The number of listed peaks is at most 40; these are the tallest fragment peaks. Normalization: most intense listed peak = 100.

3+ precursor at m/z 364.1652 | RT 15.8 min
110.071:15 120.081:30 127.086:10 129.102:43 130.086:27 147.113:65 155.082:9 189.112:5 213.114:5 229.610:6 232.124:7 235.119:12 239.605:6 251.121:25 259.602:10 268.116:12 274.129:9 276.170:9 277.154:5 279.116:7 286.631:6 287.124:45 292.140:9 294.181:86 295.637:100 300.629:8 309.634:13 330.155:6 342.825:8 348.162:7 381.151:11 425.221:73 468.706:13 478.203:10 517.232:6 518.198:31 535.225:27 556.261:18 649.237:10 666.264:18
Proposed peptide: GPHQDMMFK
Reliability: 0.99
Mods: none
Chemical formula: C47H71N13O13S2
Calculated mass: 1089.4736 Da
Explained intensity: 74%
Cleavages seen: 7 of 8
Taxon: Escherichia coli
Precursor neutral mass: 1089.474 Da
Specificity: one end was not made by the enzyme
Fragment assignments: 110.071 = Imm-H; 120.081 = Imm-F; 127.086 = a2; 129.102 = y1-H2O; 130.086 = y1-NH3; 147.113 = y1; 155.082 = b2; 213.114 = y3²⁺; 235.119 = internal PH; 251.121 = internal MF-CO; 259.602 = b5-NH3²⁺; 268.116 = b5²⁺; 274.129 = b3-H2O; 276.170 = y2-H2O; 277.154 = y2-NH3; 279.116 = internal MF; 292.140 = b3; 294.181 = y2; 381.151 = internal HQD; 425.221 = y3; 468.706 = y7²⁺; 478.203 = internal PHQD; 517.232 = y8²⁺; 518.198 = b5-NH3; 535.225 = b5; 556.261 = y4; 649.237 = b6-NH3; 666.264 = b6

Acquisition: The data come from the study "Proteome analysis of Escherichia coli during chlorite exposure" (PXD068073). Sampled organism(s): Escherichia coli. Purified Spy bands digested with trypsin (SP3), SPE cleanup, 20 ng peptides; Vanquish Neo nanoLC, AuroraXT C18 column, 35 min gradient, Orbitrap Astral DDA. Digestion: trypsin. What were the spectra measured on? Orbitrap Astral.